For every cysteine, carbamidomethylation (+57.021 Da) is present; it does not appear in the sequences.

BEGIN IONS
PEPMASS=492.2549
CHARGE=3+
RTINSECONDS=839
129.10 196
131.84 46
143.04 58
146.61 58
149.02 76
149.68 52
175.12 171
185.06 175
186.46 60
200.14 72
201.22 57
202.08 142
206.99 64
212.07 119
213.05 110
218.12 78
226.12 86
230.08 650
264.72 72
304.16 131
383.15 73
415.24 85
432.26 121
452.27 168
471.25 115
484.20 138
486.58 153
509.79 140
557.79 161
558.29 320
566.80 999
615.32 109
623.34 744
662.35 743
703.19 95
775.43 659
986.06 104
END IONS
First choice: DNINDKLTEKER, confident, 99%
Chemical formula: C60H103N19O24
Calculated monoisotopic mass: 1473.7423 Da
Precursor mass error: +0.4 ppm
Protein's organism: Homo sapiens
Neutral mass: 1473.743 Da
Order not shown by the fragments: D1-N2, T8-E9
Interpreted peaks: 175.12: y(1), 202.08: a(2), 212.07: b(2)-18, 213.05: b(2)-17, 230.08: b(2), 304.16: y(2), 432.26: y(3), 452.27: y(7)(2+), 471.25: int INDK, 486.58: prec-17(3+), 509.79: y(8)(2+), 557.79: y(9)-18(2+), 558.29: y(9)-17(2+), 566.80: y(9)(2+), 623.34: y(10)(2+), 662.35: y(5), 775.43: y(6)

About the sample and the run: Sample species: Homo sapiens. The peptides result from digestion with trypsin. Method used for fragmentation: HCD.